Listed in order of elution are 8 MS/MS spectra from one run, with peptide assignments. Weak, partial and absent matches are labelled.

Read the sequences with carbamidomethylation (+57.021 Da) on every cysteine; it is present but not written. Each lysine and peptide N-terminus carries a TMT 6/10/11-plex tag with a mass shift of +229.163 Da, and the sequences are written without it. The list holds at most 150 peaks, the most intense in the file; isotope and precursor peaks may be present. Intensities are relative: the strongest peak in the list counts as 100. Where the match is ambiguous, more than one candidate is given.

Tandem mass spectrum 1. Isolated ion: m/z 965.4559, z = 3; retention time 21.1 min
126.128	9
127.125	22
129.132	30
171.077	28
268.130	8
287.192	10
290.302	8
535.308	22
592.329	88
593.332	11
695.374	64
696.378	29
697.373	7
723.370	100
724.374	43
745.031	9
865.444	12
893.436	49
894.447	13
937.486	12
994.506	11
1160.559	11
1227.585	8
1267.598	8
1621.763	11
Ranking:
- GFTGMP[Oxidation]GPP[Oxidation]GP[Oxidation]P[Oxidation]GPSGESGPAGASGPAGPR, probability 35%
Measured neutral mass: 2893.346 Da
Peak labels: b5 = 723.370; b4 = 592.329; a5 = 695.374; b7 = 893.436; b5 iso1 = 724.374; reporter ion = 129.132; a5 iso1 = 696.378; internal-P[Oxidation]G = 171.077; reporter ion = 127.125; b3 = 535.308; b7 iso1 = 894.447; y11 = 937.486; a7 = 865.444; y19 = 1621.763; b4 iso1 = 593.332; b10 = 1160.559; y12 = 994.506; b1 = 287.192; reporter ion = 126.128; y15 = 1267.598; internal-P[Oxidation]GP = 268.130

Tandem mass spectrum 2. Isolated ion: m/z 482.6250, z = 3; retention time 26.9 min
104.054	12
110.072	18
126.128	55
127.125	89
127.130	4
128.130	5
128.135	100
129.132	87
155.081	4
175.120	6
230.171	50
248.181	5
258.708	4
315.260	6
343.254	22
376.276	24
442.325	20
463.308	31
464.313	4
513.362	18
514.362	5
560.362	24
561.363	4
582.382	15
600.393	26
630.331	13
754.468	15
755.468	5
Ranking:
- LVASPGMPSK at M+1, probability 99%
Modifications: only the fixed ones | Matched intensity: 93% | Protein: Probable ATP-dependent RNA helicase DDX4 isoform X1 (ddx4, A0AC58GIH0) | Location: 532-541 | Measured neutral mass: 1444.853 Da (M+1 peak) | Order not fixed by the main ion series: P5-G6
Peak labels: reporter ion = 128.135; reporter ion = 127.125; reporter ion = 129.132; reporter ion = 126.128; cleaved tag = 230.171; y2 = 463.308; b4 = 600.393; y3 = 560.362; y1 = 376.276; b1 = 343.254; b2 = 442.325; b3 = 513.362; b6 = 754.468; b4-H2O = 582.382; M immonium = 104.054; a1 = 315.260; reporter ion = 128.130; b3 iso1 = 514.362; b6 iso1 = 755.468; reporter ion = 127.130; y2 iso1 = 464.313; y3 iso1 = 561.363; internal-PG = 155.081

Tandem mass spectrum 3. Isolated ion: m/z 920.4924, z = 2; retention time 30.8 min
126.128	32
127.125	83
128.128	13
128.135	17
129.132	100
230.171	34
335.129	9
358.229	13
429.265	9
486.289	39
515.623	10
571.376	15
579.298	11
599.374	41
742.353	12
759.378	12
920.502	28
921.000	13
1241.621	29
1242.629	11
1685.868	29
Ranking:
- GAAGLP[Oxidation]GIAGAP[Oxidation]GFP[Oxidation]GPR, probability 30%
Measured neutral mass: 1838.970 Da
Peak labels: reporter ion = 129.132; reporter ion = 127.125; b5 = 599.374; b4 = 486.289; cleaved tag = 230.171; reporter ion = 126.128; y13 = 1241.621; precursor^2 = 920.502; reporter ion = 128.135; a5 = 571.376; b2 = 358.229; reporter ion = 128.128; precursor^2 iso1 = 921.000; y7-NH3 = 742.353; y7 = 759.378; y13 iso1 = 1242.629; b3 = 429.265

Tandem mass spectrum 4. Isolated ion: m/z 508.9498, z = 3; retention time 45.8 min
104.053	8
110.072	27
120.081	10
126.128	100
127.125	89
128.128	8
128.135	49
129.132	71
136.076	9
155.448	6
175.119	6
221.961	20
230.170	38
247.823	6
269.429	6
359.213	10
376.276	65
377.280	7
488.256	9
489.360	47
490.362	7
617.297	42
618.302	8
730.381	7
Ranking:
- EEELSSMLK at M+1, probability 99%
Modifications: only the fixed ones | Matched intensity: 86% | Protein: Coiled-coil domain-containing protein 62 isoform X1 (ccdc62, A0AC58GJC4) | Location: 225-233 | Measured neutral mass: 1523.828 Da (M+1 peak) | Order not fixed by the main ion series: S5-M7
Peak labels: reporter ion = 126.128; reporter ion = 127.125; reporter ion = 129.132; y1 = 376.276; reporter ion = 128.135; y2 = 489.360; b3 = 617.297; cleaved tag = 230.170; b1 = 359.213; b2 = 488.256; M immonium = 104.053; reporter ion = 128.128; b3 iso1 = 618.302; b4 = 730.381; y1 iso1 = 377.280; y2 iso1 = 490.362

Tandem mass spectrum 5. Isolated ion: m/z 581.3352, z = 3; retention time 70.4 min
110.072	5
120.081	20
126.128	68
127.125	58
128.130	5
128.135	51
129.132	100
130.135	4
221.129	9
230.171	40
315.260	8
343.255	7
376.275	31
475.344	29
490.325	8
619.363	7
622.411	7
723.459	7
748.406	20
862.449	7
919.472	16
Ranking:
- LFEENGVTFVK at M+1, probability 99%
Modifications: only the fixed ones | Matched intensity: 97% | Protein: Lactoylglutathione lyase (glo1, Q6P696) | Location: 136-146 | Measured neutral mass: 1740.984 Da (M+1 peak) | Order not fixed by the main ion series: none
Peak labels: reporter ion = 129.132; reporter ion = 126.128; reporter ion = 127.125; reporter ion = 128.135; cleaved tag = 230.171; y1 = 376.275; y2 = 475.344; F immonium = 120.081; b4 = 748.406; b6 = 919.472; a1 = 315.260; b2 = 490.325; b3 = 619.363; b1 = 343.255; b5 = 862.449; y3 = 622.411; y4 = 723.459; reporter ion = 128.130; reporter ion = 130.135

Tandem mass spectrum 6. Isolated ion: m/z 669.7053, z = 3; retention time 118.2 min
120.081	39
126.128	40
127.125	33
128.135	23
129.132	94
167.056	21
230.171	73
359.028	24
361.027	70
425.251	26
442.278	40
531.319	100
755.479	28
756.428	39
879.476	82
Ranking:
- IQYSSAMLESLLPGIR, probability 60%
Measured neutral mass: 2006.094 Da
Peak labels: reporter ion = 129.132; b6 = 879.476; cleaved tag = 230.171; reporter ion = 126.128; y4 = 442.278; reporter ion = 127.125; y7 = 755.479; y4-NH3 = 425.251; reporter ion = 128.135

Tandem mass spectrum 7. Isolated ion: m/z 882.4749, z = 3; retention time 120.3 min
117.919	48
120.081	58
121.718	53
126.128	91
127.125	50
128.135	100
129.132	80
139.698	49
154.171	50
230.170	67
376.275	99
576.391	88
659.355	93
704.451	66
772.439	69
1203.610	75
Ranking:
- DQSVLSGSAELFNSYLQSLK at M+1, probability 85%
Modifications: only the fixed ones | Matched intensity: 82% | Protein: X-ray repair cross-complementing protein 5-like isoform X1 (LOC141374965, A0AC58GI60) | Location: 703-722 | Measured neutral mass: 2644.403 Da (M+1 peak) | Order not fixed by the main ion series: D1-V4, S6-E10, L11-L16, S18-L19
Peak labels: reporter ion = 128.135; y1 = 376.275; b4 = 659.355; reporter ion = 126.128; y3 = 576.391; reporter ion = 129.132; b10 = 1203.610; b5 = 772.439; cleaved tag = 230.170; y4 = 704.451; F immonium = 120.081; reporter ion = 127.125

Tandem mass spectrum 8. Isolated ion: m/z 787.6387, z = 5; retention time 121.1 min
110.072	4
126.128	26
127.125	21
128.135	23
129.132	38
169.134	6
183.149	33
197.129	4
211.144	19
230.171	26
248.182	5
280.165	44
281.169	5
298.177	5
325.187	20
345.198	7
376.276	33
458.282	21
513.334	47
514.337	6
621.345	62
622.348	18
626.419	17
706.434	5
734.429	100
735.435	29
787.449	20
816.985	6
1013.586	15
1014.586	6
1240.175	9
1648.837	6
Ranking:
- DIYLPVTVPINPDGTFTIDKDFLSWIHK at M+2, probability 80%
- DIYLPVTVPIN[Deamidated]PDGTFTIDKDFLSWIHK at M+1, probability 10%
Protein: Vitellogenin 4 precursor (vtg4, A0A8M1NAN4) | Location: 1326-1353 | Measured neutral mass: 3933.157 Da (M+2 peak)
Peak labels for the first candidate: b4 = 734.429; b3 = 621.345; y2 = 513.334; internal-PVT-H2O = 280.165; reporter ion = 129.132; y1 = 376.276; internal-LP-CO = 183.149; b4 iso1 = 735.435; reporter ion = 126.128; cleaved tag = 230.171; reporter ion = 128.135; reporter ion = 127.125; b2 = 458.282; internal-PIN = 325.187; internal-LP = 211.144; b3 iso1 = 622.348; y3 = 626.419; b7-H2O = 1013.586; b1 = 345.198; internal-PV-CO = 169.134; y2 iso1 = 514.337; b7-H2O iso1 = 1014.586; internal-PVT-H2O iso1 = 281.169; a4 = 706.434; internal-PVT = 298.177; internal-PV = 197.129; H immonium = 110.072

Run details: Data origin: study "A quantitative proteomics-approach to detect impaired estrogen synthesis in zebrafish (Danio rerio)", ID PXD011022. The analysed material came from Danio rerio. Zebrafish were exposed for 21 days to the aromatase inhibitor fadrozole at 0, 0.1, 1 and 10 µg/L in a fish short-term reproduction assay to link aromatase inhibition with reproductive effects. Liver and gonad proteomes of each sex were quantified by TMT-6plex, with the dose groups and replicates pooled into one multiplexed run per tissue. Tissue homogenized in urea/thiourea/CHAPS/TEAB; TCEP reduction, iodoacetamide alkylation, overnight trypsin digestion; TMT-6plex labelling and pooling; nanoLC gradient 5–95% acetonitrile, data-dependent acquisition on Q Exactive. Conditions of this sample: material: testis; time: 21 days exposure. The protease here was trypsin. Spectra were acquired on Q Exactive.